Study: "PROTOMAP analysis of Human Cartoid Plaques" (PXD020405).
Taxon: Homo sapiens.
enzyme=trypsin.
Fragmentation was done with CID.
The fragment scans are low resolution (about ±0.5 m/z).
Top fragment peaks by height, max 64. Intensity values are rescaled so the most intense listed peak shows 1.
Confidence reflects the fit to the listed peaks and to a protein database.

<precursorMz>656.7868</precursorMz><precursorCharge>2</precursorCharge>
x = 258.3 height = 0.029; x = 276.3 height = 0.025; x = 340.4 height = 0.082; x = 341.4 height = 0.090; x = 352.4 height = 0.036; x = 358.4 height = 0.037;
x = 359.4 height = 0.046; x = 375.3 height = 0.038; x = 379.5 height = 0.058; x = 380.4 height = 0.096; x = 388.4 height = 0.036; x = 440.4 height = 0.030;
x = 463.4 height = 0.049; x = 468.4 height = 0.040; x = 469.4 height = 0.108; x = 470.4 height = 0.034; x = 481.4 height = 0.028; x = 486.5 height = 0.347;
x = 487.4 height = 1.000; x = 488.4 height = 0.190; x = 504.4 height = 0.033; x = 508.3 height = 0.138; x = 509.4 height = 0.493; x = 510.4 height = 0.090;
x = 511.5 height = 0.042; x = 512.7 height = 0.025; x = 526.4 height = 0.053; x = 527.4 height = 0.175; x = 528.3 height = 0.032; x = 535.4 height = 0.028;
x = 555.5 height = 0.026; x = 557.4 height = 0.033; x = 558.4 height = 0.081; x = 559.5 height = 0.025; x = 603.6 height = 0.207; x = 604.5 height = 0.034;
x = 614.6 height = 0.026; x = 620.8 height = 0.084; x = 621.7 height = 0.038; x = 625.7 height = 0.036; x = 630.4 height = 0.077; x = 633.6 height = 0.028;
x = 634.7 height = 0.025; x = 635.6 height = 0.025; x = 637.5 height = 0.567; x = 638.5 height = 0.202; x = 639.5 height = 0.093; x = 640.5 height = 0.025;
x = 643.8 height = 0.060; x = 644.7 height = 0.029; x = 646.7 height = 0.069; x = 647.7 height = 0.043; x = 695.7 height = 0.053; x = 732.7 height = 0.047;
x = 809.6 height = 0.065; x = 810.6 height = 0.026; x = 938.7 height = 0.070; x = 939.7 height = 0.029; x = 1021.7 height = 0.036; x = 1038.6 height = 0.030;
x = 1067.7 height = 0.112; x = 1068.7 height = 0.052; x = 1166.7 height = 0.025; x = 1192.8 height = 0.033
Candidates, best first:
  C[Propionamide]AEENC[Carbamidomethyl]FIQK (prob. 40%)
Precursor neutral mass: 1311.559 Da
Annotated peaks: 258.3 y2-NH3; 375.3 b3; 388.4 y3; 486.5 b4-H2O; 504.4 b4; 535.4 y4; 695.7 y5; 809.6 y6; 810.6 y6 iso1; 938.7 y7; 939.7 y7 iso1; 1038.6 b8; 1067.7 y8; 1068.7 y8 iso1; 1166.7 b9